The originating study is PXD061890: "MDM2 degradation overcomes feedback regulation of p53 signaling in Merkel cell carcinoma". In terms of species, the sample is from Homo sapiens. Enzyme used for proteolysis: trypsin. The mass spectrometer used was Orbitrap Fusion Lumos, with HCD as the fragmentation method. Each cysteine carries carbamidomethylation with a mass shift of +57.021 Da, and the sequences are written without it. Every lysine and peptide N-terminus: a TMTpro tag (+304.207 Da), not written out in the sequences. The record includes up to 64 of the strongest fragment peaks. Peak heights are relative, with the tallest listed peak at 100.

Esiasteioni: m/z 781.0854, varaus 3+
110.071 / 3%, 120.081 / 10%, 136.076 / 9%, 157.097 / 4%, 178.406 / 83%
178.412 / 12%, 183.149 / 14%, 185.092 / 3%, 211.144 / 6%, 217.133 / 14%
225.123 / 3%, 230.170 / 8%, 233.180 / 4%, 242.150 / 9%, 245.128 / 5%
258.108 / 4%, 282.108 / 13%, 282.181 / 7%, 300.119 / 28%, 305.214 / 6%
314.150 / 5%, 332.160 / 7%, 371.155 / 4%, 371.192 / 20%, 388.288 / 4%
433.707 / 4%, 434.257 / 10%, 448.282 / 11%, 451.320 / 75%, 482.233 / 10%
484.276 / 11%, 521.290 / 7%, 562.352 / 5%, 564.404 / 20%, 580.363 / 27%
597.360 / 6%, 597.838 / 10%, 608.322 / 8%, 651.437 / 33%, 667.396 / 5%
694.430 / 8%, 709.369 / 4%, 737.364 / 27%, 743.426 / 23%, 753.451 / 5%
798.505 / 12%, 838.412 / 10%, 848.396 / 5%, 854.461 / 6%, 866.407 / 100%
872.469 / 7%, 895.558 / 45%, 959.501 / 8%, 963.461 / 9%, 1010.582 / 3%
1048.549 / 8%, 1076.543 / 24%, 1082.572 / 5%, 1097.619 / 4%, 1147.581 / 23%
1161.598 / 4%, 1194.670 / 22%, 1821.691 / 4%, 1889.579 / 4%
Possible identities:
* ESSEEPLAPSDPFSLK 0.99
PTMs: only the fixed ones; Formula: C92[13C]14H167N19[15N]4O35; Precursor error: -0.1 ppm; Matched intensity: 66%; Bonds covered: 15 of 15; Protein: Ankyrin repeat domain-containing protein 27 (ANKRD27, Q96NW4); Species: Homo sapiens; Precursor neutral mass: 2340.234 Da; Stretches of unproven order: none
Identified fragments:
110.071 / 3% (?), 120.081 / 10% (immonium F), 136.076 / 9% (?), 157.097 / 4% (int PS-CO), 178.406 / 83% (?)
178.412 / 12% (?), 183.149 / 14% (int PL-CO), 185.092 / 3% (int PS), 211.144 / 6% (int PL), 217.133 / 14% (int PF-CO)
225.123 / 3% (?), 230.170 / 8% (?), 233.180 / 4% (?), 242.150 / 9% (?), 245.128 / 5% (int PF)
258.108 / 4% (?), 282.108 / 13% (int PSD-H2O), 282.181 / 7% (int PLA), 300.119 / 28% (int PSD), 305.214 / 6% (tag ion)
314.150 / 5% (int PFS-H2O), 332.160 / 7% (int PFS), 371.155 / 4% (int APSD), 371.192 / 20% (?), 388.288 / 4% (?)
433.707 / 4% (?), 434.257 / 10% (b1), 448.282 / 11% (y5++), 451.320 / 75% (y1), 482.233 / 10% (?)
484.276 / 11% (?), 521.290 / 7% (b2), 562.352 / 5% (?), 564.404 / 20% (y2), 580.363 / 27% (?)
597.360 / 6% (?), 597.838 / 10% (y8++), 608.322 / 8% (b3), 651.437 / 33% (y3), 667.396 / 5% (?)
694.430 / 8% (?), 709.369 / 4% (a4), 737.364 / 27% (b4), 743.426 / 23% (?), 753.451 / 5% (?)
798.505 / 12% (y4), 838.412 / 10% (a5), 848.396 / 5% (b5-H2O), 854.461 / 6% (?), 866.407 / 100% (b5)
872.469 / 7% (?), 895.558 / 45% (y5), 959.501 / 8% (?), 963.461 / 9% (b6), 1010.582 / 3% (y6)
1048.549 / 8% (a7), 1076.543 / 24% (b7), 1082.572 / 5% (?), 1097.619 / 4% (y7), 1147.581 / 23% (b8)
1161.598 / 4% (?), 1194.670 / 22% (y8), 1821.691 / 4% (?), 1889.579 / 4% (?)